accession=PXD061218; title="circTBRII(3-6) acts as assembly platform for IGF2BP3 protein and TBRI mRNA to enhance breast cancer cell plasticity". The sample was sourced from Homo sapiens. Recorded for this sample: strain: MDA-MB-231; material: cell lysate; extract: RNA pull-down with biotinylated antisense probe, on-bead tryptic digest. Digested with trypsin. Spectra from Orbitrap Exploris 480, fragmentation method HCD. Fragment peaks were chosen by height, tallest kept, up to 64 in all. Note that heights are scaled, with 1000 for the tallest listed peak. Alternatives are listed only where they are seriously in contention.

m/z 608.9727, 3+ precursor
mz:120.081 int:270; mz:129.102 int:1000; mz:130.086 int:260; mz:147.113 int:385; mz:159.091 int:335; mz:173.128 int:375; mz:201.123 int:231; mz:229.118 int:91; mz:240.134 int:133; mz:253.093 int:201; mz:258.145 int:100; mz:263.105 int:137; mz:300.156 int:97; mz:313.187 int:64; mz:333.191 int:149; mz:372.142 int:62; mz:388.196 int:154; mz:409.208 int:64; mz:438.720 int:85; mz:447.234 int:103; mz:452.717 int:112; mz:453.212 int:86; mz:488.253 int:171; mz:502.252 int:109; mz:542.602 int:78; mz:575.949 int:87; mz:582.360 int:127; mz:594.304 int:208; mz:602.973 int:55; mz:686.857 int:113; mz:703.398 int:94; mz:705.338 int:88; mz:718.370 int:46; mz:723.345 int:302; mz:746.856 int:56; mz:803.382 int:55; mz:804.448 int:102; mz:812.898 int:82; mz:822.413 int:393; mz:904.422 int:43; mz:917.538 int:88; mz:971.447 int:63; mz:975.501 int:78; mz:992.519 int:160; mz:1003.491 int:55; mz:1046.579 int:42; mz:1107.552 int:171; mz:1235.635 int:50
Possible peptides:
* VTHDHKDGIVEFNWK (prob. 99%)
Modified residues: none; Chemical formula: C83H121N23O24; Mass error: +0.4 ppm; Protein's organism: Homo sapiens
Identified fragments: 120.081: F immonium, 129.102: y1-H2O, 130.086: y1-NH3, 147.113: y1, 159.091: W immonium, 173.128: a2, 201.123: b2, 229.118: VE internal, 253.093: HD internal, 333.191: y2, 447.234: y3, 453.212: b4, 488.253: y8-NH3++, 502.252: b9++, 575.949: y14+++, 594.304: y4, 602.973: prec-H2O+++, 686.857: y11++, 705.338: y5-H2O, 718.370: b6, 723.345: y5, 746.856: b13++, 812.898: y13++, 822.413: y6, 975.501: y8-NH3, 992.519: y8, 1003.491: b9, 1107.552: y9, 1235.635: y10